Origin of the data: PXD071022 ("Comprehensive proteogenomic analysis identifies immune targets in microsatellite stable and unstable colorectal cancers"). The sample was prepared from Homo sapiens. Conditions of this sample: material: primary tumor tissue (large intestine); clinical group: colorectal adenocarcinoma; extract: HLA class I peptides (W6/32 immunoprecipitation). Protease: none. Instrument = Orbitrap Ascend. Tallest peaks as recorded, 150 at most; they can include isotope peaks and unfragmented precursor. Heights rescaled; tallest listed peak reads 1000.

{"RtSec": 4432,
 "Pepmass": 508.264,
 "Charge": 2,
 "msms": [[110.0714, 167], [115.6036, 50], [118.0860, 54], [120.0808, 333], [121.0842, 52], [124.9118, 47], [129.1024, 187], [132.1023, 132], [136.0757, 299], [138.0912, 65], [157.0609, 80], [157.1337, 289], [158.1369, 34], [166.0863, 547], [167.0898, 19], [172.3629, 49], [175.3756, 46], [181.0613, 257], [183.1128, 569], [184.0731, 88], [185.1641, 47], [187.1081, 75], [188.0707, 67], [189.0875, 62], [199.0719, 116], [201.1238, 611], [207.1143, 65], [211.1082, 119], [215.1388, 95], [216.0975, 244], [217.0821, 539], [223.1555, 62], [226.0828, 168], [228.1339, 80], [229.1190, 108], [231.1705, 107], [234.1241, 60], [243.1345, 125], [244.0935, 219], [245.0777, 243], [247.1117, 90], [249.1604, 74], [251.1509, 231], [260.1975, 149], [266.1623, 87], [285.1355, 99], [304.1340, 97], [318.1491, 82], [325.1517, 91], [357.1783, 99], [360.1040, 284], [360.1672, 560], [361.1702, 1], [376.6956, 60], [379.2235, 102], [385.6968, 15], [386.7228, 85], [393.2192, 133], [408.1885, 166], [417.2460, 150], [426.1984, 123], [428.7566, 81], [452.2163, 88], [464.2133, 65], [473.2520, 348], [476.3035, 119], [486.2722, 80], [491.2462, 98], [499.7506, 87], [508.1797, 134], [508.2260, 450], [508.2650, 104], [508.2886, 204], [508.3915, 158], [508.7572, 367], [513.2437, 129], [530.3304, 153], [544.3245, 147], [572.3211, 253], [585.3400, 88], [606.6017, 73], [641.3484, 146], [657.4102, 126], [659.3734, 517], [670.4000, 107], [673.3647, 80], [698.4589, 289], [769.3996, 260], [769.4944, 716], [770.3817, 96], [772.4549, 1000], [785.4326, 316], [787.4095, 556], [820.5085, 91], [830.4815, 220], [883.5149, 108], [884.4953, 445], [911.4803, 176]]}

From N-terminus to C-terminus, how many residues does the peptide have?
Number of residues: 9.

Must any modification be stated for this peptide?
The answer is no.

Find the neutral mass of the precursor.
Computed: 1014.513 Da. Method: (m/z − 1.00728) × 2.

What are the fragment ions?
{"166.0863": "y1", "360.1672": "y3", "473.2520": "y4", "572.3211": "y5", "673.3647": "y6", "787.4095": "y7", "229.1190": "b2", "769.3996": "y7-H2O", "770.3817": "y7-NH3", "385.6968": "y7-NH3^2", "211.1082": "b2-H2O", "325.1517": "b3-H2O", "426.1984": "b4-H2O", "201.1238": "a2", "499.7506": "prec-NH3^2", "508.2650": "prec^2", "110.0714": "H immonium", "120.0808": "F immonium", "121.0842": "F immonium 13C", "167.0898": "y1 13C", "361.1702": "y3 13C"}

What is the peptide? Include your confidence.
{"EVNTVLHGF": 0.99}

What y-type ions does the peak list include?
y1, y3, y4, y5, y6 and y7.